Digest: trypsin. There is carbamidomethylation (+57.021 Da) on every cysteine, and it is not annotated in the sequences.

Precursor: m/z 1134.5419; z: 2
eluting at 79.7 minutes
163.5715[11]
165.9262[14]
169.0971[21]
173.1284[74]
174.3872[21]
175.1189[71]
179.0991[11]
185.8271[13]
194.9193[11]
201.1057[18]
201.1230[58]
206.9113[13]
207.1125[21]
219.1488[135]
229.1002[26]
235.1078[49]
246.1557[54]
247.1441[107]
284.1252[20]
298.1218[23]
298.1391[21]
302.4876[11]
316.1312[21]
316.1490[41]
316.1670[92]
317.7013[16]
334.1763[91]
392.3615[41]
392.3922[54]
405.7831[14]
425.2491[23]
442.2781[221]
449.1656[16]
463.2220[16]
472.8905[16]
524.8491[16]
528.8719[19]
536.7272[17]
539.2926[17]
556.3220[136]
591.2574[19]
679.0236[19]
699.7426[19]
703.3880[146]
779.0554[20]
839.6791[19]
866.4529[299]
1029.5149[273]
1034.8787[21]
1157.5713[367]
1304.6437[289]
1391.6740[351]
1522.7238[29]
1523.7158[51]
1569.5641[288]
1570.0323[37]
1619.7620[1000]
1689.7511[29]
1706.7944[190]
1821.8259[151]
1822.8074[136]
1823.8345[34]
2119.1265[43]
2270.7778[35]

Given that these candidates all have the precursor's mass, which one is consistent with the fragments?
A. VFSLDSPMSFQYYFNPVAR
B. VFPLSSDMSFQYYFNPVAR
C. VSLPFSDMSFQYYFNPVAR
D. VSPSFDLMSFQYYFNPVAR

Pick A, VFSLDSPMSFQYYFNPVAR. The b and y ions that match come to 16 for A, 12 for B, 11 for C and 11 for D.

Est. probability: 99%
Fragment ions:
y13 1619.76
y9 1157.57
y11 1391.67
y7 866.45
y10 1304.64
y8 1029.51
y4 442.28
y14 1706.79
y15 1821.83
y6 703.39
y5 556.32
a2 219.15
b2 247.14
b3-H2O 316.17
b3 334.18
internal SL-CO 173.13
y1 175.12
internal SL 201.12
y2 246.16
y12 M+1 1523.72
internal FS 235.11
internal SLD 316.15
y12 1522.72
internal PM 229.10
y4-NH3 425.25
internal SPM-H2O 298.12
internal SPM 316.13
internal SLD-H2O 298.14
internal FS-CO 207.11
internal PMSFQ 591.26
internal PM-CO 201.11
y5-NH3 539.29
internal FSLD 463.22